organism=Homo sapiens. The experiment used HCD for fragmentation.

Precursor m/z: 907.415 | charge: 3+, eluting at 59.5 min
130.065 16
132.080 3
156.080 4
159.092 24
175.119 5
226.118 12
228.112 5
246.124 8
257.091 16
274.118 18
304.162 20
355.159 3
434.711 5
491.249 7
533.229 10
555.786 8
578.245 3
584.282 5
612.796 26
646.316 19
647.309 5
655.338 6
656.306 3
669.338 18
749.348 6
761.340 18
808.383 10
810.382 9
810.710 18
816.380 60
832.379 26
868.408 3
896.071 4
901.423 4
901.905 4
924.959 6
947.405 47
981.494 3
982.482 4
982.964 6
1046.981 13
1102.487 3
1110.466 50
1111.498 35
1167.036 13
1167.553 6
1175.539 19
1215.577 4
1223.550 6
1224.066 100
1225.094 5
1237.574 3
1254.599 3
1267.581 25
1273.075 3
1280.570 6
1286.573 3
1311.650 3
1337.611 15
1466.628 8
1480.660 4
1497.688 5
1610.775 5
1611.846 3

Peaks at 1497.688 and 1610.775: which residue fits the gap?
The step is 113.087; leucine or isoleucine (L/I) has residue mass 113.084 and matches it.

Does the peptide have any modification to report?
No, none.

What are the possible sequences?
WSPQEEDRIIEGGIYDADLNDER [almost certain]

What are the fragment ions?
159.09 (imm. W), 175.12 (y1), 226.12 (internal-PQ), 246.12 (a2), 274.12 (b2), 304.16 (y2), 355.16 (internal-PQE), 533.23 (y4), 646.32 (y5), 749.35 (b13^2), 761.34 (y6), 816.38 (y21^3), 832.38 (y7), 901.42 (p-18^3), 924.96 (y16^2), 947.41 (y8), 982.48 (y17^2), 1046.98 (y18^2), 1110.47 (y9), 1111.50 (y19^2), 1167.04 (y20-17^2), 1175.54 (y20^2), 1223.55 (y10), 1224.07 (y21^2), 1237.57 (b10-17), 1254.60 (b10), 1267.58 (y22^2), 1280.57 (y11), 1337.61 (y12), 1466.63 (y13), 1480.66 (b13-17), 1497.69 (b13), 1610.78 (b14)